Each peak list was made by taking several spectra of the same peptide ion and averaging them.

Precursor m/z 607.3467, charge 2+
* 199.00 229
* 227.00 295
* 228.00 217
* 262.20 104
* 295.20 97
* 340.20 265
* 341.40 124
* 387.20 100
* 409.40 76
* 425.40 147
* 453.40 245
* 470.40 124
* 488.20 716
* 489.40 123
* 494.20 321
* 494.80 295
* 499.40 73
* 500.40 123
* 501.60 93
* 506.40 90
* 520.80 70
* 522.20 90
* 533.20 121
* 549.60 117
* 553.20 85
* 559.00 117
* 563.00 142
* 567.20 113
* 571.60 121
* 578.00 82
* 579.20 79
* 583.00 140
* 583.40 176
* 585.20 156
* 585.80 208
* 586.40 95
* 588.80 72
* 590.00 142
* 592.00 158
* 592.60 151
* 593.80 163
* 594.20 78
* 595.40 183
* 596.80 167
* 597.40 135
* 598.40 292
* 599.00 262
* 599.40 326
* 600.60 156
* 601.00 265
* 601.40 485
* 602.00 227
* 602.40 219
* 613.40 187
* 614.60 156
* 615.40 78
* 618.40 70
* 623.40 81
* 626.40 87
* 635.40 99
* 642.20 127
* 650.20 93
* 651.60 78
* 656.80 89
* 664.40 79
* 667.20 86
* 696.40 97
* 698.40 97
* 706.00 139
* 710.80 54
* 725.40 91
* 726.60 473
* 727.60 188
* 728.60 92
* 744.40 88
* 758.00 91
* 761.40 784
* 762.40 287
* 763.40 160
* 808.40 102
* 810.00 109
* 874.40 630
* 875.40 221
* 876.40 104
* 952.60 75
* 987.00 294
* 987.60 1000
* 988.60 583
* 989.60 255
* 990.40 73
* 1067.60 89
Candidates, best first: {"LIILC[Carbamidomethyl]LPEDK": 0.99}
Calculated mass: 1212.6788 Da
Share of listed intensity explained: 46%
Order not shown by the fragments: P7-E8
Marked peaks: y2 = 262.20; y4 = 488.20; y5 = 601.40; y6 = 761.40; y7 = 874.40; y8 = 987.60; y8²⁺ = 494.20; b2 = 227.00; b3 = 340.20; b4 = 453.40; b5 = 613.40; b6 = 726.60; b8 = 952.60; b9 = 1067.60; b5-H2O = 595.40; a4 = 425.40; parent-H2O²⁺ = 598.40; y4 isotope = 489.40; b6 isotope = 727.60; y6 isotope = 762.40; y7 isotope = 875.40; y8 isotope = 988.60

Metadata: Organism(s): Danio rerio. Ion dissociation was performed by CID. MS2 resolution: low (0.5 m/z tolerance).